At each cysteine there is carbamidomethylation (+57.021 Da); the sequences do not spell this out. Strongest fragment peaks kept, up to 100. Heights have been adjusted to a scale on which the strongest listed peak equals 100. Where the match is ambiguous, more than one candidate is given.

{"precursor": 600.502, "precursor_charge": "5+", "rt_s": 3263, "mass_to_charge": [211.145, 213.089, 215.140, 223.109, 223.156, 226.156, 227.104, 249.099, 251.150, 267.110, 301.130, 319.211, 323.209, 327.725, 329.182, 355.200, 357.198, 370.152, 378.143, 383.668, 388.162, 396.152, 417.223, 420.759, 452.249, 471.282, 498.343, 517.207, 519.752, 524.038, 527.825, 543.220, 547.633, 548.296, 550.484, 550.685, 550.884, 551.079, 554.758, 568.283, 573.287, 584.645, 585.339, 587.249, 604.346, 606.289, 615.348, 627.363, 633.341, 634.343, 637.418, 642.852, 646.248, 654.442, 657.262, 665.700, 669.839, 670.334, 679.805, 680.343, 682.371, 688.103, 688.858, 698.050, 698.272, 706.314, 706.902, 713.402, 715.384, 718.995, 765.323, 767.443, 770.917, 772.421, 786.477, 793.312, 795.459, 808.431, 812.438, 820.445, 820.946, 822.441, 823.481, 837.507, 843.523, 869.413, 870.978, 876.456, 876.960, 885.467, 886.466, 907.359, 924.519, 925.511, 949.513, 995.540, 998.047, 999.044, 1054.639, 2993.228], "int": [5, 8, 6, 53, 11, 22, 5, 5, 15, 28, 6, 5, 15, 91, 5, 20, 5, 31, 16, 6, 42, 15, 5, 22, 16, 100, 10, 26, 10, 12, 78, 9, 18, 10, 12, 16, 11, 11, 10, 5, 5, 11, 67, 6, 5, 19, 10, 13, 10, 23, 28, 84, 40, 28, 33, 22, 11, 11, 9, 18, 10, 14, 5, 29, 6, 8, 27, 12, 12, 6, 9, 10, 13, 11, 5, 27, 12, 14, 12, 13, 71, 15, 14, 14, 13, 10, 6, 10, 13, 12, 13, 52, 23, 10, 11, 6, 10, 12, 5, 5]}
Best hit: SYHEEFNPPKEPMKDDITGEPLIRR (99%)
PTMs: none
Chemical formula: C132H204N36O42S
Calculated mass: 2997.4655 Da
Explained intensity: 74%
Source protein: Adenylate kinase 2, mitochondrial (AK2, P54819)
Order taken from the database: S1-Y2, G19-E20, P21-R25
Ions assigned: y(8)++ (471.28); y(5)++ (327.73); y(11)++ (642.85); y(9)++ (527.83); y(14)++ (820.95); y(10)++ (585.34); a(2)+ (223.11); b(7)+ (907.36); b(3)+ (388.16); b(5)+ (646.25); b(3)-H2O+ (370.15); y(18)+++ (698.05); y(5)+ (654.44); int. HE (267.11); y(5)-NH3+ (637.42); y(12)++ (706.90); b(6)+ (793.31); b(4)+ (517.21); y(11)-NH3++ (634.34); y(8)-NH3+ (924.52); int. PK (226.16); y(7)++ (420.76); y(17)+++ (665.70); int. PKE (355.20); y(14)+++ (547.63); int. PPKEPM (680.34); int. HEE-H2O (378.14); int. PPKE (452.25); y(23)^5 isotope (550.69); int. PPK (323.21); int. HEE (396.15); y(7)-NH3+ (823.48); y(15)-NH3++ (876.96); y(15)++ (885.47); y(14)-NH3++ (812.44); y(23)^5 (550.48); y(16)++ (949.51); y(13)++ (772.42); y(23)^5 2nd isotope (550.88); y(17)++ (998.05); y(15)-H2O++ (876.46); y(16)+++ (633.34); a(6)+ (765.32); int. HEEF (543.22); b(11)++ (679.81); int. PMKDD (587.25); int. IT (215.14); int. YH (301.13); int. HE-H2O (249.10); int. PMK (357.20); int. EP (227.10); y(9)+ (1054.64); int. PL (211.15); y(5)-NH3++ (319.21)

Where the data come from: organism=Homo sapiens. Sample details: material: cultured colon cancer cells; method: Q Exactive LC-MS/MS. The proteins had been digested by trypsin. Tandem mass spectra were obtained by HCD.